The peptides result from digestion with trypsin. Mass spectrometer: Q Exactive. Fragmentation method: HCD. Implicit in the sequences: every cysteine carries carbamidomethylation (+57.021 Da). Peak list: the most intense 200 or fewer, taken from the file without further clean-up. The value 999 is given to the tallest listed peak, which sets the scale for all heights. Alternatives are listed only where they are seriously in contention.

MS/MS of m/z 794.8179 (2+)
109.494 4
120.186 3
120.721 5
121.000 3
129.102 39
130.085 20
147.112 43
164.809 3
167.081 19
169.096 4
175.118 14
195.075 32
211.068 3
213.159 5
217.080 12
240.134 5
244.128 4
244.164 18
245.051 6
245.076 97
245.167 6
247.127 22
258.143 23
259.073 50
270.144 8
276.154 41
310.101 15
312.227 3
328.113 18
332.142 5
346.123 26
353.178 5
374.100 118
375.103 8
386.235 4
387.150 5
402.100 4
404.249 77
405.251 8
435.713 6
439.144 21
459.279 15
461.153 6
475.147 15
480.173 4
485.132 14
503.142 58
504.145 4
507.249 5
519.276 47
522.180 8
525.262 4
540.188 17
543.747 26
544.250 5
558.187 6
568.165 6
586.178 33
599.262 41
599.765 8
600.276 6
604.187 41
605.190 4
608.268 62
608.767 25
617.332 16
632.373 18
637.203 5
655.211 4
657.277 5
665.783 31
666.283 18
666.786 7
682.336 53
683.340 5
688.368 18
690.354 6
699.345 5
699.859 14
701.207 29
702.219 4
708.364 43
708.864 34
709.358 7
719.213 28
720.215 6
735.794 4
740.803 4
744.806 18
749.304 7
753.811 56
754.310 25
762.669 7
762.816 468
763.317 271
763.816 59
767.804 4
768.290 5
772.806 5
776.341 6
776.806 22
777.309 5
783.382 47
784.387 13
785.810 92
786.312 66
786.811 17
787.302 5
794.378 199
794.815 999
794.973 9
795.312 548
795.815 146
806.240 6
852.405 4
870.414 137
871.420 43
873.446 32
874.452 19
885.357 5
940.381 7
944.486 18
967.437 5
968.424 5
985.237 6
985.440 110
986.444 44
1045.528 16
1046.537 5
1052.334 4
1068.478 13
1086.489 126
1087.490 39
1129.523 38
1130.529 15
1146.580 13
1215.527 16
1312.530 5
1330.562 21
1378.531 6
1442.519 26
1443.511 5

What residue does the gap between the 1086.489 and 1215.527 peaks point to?
They sit 129.038 apart, and that matches glutamate (E) (residue mass 129.043).

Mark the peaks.
147.112 -> y1; 276.154 -> y2; 404.249 -> y3; 519.276 -> y4; 682.336 -> y5; 783.382 -> y6; 870.414 -> y7; 435.713 -> y7(2+); 985.440 -> y8; 1086.489 -> y9; 543.747 -> y9(2+); 1215.527 -> y10; 608.268 -> y10(2+); 1330.562 -> y11; 665.783 -> y11(2+); 259.073 -> b2; 374.100 -> b3; 503.142 -> b4; 604.187 -> b5; 719.213 -> b6; 806.240 -> b7; 1442.519 -> b12; 129.102 -> y1-H2O; 130.085 -> y1-NH3; 258.143 -> y2-H2O; 386.235 -> y3-H2O; 852.405 -> y7-H2O; 967.437 -> y8-H2O; 968.424 -> y8-NH3; 1068.478 -> y9-H2O; 599.262 -> y10-H2O(2+); 195.075 -> b2-CH4SO; 310.101 -> b3-CH4SO; 439.144 -> b4-CH4SO; 485.132 -> b4-H2O; 540.188 -> b5-CH4SO; 586.178 -> b5-H2O; 701.207 -> b6-H2O; 1052.334 -> b9-H2O; 475.147 -> a4; 762.816 -> precursor-CH4SO(2+); 785.810 -> precursor-H2O(2+); 794.815 -> precursor(2+); 217.080 -> TD internal; 244.128 -> DK internal; 245.076 -> DE internal; 328.113 -> DET-H2O internal; 346.123 -> DET internal; 461.153 -> DETD internal; 375.103 -> b3 isotope; 405.251 -> y3 isotope; 504.145 -> b4 isotope; 544.250 -> y9(2+) isotope; 599.765 -> y10-H2O(2+) isotope; 605.190 -> b5 isotope; 608.767 -> y10(2+) isotope; 666.283 -> y11(2+) isotope; 666.786 -> y11(2+) 2nd isotope; 683.340 -> y5 isotope; 720.215 -> b6 isotope; 763.317 -> precursor-CH4SO(2+) isotope; 763.816 -> precursor-CH4SO(2+) 2nd isotope; 784.387 -> y6 isotope; 786.312 -> precursor-H2O(2+) isotope; 786.811 -> precursor-H2O(2+) 2nd isotope; 795.312 -> precursor(2+) isotope; 795.815 -> precursor(2+) 2nd isotope; 871.420 -> y7 isotope; 986.444 -> y8 isotope; 1087.490 -> y9 isotope; 1443.511 -> b12 isotope

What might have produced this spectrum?
[Gln->pyro-Glu]-QM[Oxidation]DETDSTYDKEK
Confidence: firm
Other candidates: none